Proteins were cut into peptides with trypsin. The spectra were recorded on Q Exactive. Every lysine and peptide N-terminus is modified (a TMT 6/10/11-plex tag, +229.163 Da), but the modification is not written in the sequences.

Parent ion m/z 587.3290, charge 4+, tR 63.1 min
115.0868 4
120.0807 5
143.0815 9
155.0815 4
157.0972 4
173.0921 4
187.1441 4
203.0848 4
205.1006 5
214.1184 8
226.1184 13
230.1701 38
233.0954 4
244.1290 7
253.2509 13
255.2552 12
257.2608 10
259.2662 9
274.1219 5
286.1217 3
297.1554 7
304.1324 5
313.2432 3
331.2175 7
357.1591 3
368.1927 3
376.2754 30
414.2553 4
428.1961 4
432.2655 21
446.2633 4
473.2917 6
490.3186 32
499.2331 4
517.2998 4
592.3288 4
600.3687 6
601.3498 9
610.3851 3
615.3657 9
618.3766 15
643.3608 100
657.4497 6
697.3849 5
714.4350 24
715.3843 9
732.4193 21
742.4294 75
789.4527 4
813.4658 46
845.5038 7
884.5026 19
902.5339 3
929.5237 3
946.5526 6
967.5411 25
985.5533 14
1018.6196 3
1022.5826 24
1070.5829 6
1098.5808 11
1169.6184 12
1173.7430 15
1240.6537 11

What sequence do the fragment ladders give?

The precursor ion (m/z 587.3290, charge 4+) has a neutral mass of 2345.287 Da.

y series from the C-terminal end, starting value H2O + H+ (19.018):
y1 376.2754: +357.2576 = K(+229.16)
y2 490.3186: +114.0432 = N
y3 618.3766: +128.0580 = Q
y4 732.4193: +114.0427 = N
y5 845.5038: +113.0845 = L/I
y6 946.5526: +101.0488 = T
The gap from the last y ion to the whole peptide (MH+) is 1399.74, which corresponds to a stretch that the mass alone does not identify

Start at 1.007 (a proton) and follow the b series from the N-terminus:
b1 331.2175: +330.2102 = T with the terminal +229.16
b2 432.2655: +101.0480 = T
b ion 643.3608: +211.0953 = a gap that may be N + P (this step gives no order)
b ion 742.4294: +99.0686 = V
b ion 813.4658: +71.0364 = A
b ion 884.5026: +71.0368 = A
b ion 985.5533: +101.0507 = T

Joining the ladders at b 985.5533 and y 946.5526: 415.20 = a stretch that the mass alone does not identify

What the steps support is TT{211.0953}VAAT{415.20}TLNQNK; they leave the rest open. I and L are not distinguished.

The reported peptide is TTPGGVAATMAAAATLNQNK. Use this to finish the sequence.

211.0953 = PGG (calculated 211.096)
415.20 = MAAAA (calculated 415.189)
The whole peptide comes to 2345.278 Da, against 2345.287 measured.

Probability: 0.99
Annotation: y1 at 376.2754, y2 at 490.3186, y3 at 618.3766, y4 at 732.4193, y5 at 845.5038, y6 at 946.5526, b1 at 331.2175, b2 at 432.2655, b5 at 643.3608, b6 at 742.4294, b7 at 813.4658, b8 at 884.5026, b9 at 985.5533, y2-NH3 at 473.2917, y3-H2O at 600.3687, y3-NH3 at 601.3498, y6-NH3 at 929.5237, b2-H2O at 414.2553, b9-H2O at 967.5411, b10-H2O at 1098.5808, b11-H2O at 1169.6184, b12-H2O at 1240.6537, a5 at 615.3657, a6 at 714.4350, int AA-CO at 115.0868, int AA at 143.0815, int PG at 155.0815, int GV at 157.0972, int AT at 173.0921, int MA at 203.0848, int TM-CO at 205.1006, int GGV at 214.1184, int AAT-H2O at 226.1184, int TM at 233.0954, int AAT at 244.1290, int MAA at 274.1219, int ATM-H2O at 286.1217, int ATM at 304.1324, intact tag at 230.1701